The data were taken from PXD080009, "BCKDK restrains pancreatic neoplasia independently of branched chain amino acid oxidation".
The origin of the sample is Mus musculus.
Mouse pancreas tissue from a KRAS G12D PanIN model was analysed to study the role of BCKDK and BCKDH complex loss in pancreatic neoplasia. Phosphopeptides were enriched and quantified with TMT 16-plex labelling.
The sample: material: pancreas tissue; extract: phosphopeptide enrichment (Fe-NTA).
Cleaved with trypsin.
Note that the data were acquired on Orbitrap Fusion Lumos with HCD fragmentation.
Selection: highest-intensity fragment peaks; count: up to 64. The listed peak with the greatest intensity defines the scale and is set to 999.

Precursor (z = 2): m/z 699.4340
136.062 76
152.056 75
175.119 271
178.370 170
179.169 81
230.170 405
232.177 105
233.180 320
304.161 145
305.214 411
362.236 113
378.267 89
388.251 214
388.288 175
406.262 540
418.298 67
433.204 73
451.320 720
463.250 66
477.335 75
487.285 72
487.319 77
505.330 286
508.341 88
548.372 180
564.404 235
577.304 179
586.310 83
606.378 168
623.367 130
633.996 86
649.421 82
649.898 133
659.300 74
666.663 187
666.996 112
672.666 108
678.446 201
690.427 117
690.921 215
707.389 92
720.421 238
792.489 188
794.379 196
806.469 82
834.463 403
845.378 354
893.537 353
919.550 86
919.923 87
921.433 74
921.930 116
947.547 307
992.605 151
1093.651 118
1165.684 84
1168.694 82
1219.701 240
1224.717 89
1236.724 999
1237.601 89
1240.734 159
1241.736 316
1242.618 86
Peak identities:
  451.320 y1
  564.404 y2
  678.446 y3
  792.489 y4
  893.537 y5
  992.605 y6
  406.262 b1
  505.330 b2
  606.378 b3
  720.421 b4
  834.463 b5
  947.547 b6
  487.319 b2-18
  378.267 a1
  477.335 a2
  806.469 a5
  919.550 a6
  690.427 parent-18^2
  690.921 parent-17^2
  305.214 whole tag
Sequences that fit:
1. [TMTpro]-TVTNNLK[TMTpro] (prob. 99%)
PTMs: a TMTpro tag on the N-terminus and a TMTpro tag on K7 | Chemical formula: C49[13C]14H110N12[15N]4O18 | Calculated monoisotopic mass: 1396.8535 Da | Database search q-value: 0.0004 | Protein: Tropomyosin alpha-1 chain (Tpm1, P58771) | Position in protein: 199-205 | Organism: Mus musculus